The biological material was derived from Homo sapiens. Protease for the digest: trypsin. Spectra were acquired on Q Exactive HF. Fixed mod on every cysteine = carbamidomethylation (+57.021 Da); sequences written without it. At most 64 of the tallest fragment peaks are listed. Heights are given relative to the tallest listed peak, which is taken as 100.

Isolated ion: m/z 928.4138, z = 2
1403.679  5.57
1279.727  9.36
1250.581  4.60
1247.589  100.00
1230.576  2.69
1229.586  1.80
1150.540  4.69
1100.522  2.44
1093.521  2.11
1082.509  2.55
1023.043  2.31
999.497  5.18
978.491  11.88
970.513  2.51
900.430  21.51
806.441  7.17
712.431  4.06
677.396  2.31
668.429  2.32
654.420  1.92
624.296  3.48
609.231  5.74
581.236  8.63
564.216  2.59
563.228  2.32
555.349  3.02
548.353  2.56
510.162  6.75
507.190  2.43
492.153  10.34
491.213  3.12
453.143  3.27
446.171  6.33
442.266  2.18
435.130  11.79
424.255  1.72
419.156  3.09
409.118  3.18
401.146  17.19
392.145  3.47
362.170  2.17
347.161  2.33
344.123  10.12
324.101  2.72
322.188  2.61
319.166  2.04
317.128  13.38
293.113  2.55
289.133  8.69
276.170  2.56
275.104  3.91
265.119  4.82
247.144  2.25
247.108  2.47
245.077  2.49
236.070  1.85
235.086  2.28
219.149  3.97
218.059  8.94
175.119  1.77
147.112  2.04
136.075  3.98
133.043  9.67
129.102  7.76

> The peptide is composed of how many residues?
16 residues long.

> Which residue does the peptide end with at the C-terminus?
That is phenylalanine (F).

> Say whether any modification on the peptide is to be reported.
No, none.

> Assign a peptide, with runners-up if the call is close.
EYCGVPGDGDEELLRF
Confidence: secure

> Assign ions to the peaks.
1247.589 (y11), 317.128 (CGV internal), 978.491 (y8), 435.130 (b3-H2O), 492.153 (b4-H2O), 133.043 (Imm-C(cam)), 218.059 (CG internal), 581.236 (a5), 806.441 (y6), 510.162 (b4), 609.231 (b5), 1403.679 (y13), 265.119 (a2), 1150.540 (y10), 136.075 (Imm-Y), 275.104 (b2-H2O), 624.296 (y11²⁺), 453.143 (b3), 324.101 (YC internal), 1230.576 (y11-NH3), 322.188 (y2), 548.353 (y4), 293.113 (b2), 245.077 (DE internal), 677.396 (y5), 1093.521 (y9), 1229.586 (y11-H2O)

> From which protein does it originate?
Protein AMBP (AMBP, P02760), residues 335 to 350.